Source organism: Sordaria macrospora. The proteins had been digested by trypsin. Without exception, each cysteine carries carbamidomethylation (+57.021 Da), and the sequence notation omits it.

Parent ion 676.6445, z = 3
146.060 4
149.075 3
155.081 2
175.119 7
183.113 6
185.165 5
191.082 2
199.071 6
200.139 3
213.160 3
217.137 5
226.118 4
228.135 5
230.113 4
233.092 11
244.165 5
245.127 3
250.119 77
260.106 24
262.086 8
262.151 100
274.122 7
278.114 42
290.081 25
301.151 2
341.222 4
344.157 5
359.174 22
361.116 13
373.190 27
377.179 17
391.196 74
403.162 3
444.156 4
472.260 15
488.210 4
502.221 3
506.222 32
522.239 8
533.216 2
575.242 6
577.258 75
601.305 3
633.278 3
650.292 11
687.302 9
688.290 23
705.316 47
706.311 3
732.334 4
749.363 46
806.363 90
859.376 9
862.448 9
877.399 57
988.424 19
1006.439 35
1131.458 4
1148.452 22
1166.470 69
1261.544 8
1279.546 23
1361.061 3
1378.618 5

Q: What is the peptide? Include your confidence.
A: NYIMQVICEATQAEDSR (prob. 0.99)

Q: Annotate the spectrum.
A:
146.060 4 ?
149.075 3 ?
155.081 2 ?
175.119 7 y1
183.113 6 ?
185.165 5 internal VI-CO
191.082 2 ?
199.071 6 ?
200.139 3 internal QV-CO
213.160 3 internal VI
217.137 5 ?
226.118 4 ?
228.135 5 internal QV
230.113 4 internal TQ
233.092 11 ?
244.165 5 ?
245.127 3 y2-NH3
250.119 77 a2
260.106 24 b2-H2O
262.086 8 internal CE-CO
262.151 100 y2
274.122 7 internal IC
278.114 42 b2
290.081 25 internal CE
301.151 2 internal ATQ
341.222 4 ?
344.157 5 y6-H2O^2+
359.174 22 internal MQV
361.116 13 internal CEA
373.190 27 b3-H2O
377.179 17 y3
391.196 74 b3
403.162 3 internal ICE
444.156 4 ?
472.260 15 internal IMQV
488.210 4 y4-H2O
502.221 3 ?
506.222 32 y4
522.239 8 b4
533.216 2 ?
575.242 6 ?
577.258 75 y5
601.305 3 ?
633.278 3 b5-NH3
650.292 11 b5
687.302 9 y6-H2O
688.290 23 y6-NH3
705.316 47 y6
706.311 3 ?
732.334 4 b6-NH3
749.363 46 b6
806.363 90 y7
859.376 9 y8-H2O
862.448 9 b7
877.399 57 y8
988.424 19 y9-H2O
1006.439 35 y9
1131.458 4 ?
1148.452 22 y10-H2O
1166.470 69 y10
1261.544 8 y11-H2O
1279.546 23 y11
1361.061 3 ?
1378.618 5 y12

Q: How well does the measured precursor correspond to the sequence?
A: Taking 676.6436 as the calculated m/z, the error equals +1.4 ppm.

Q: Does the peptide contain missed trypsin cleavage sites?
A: None.

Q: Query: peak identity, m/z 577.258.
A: The peak at m/z 577.258 belongs to y5, i.e. the last 5 residues (AEDSR), charge 1+.

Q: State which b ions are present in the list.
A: b2, b3, b4, b5, b6 and b7.